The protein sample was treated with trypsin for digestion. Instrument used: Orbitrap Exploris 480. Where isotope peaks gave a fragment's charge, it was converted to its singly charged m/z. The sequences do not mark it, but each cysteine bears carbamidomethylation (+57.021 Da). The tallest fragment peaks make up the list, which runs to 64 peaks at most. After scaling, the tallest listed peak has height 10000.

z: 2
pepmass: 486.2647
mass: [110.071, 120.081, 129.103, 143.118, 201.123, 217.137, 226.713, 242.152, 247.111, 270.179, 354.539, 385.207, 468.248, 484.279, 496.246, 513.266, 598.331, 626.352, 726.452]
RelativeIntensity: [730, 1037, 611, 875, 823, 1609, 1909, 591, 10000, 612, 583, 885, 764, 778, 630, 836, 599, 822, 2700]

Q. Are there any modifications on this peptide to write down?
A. No, nothing to report.

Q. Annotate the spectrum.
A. 247.111: y2 +PM; 242.152: b2 +IQ; 513.266: b5 +DVG; 626.352: b6 +L; 496.246: b5-NH3; 270.179: VGL internal; 385.207: DVGL internal

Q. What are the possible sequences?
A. IQDVGLVPM [high]

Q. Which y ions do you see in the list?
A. y2.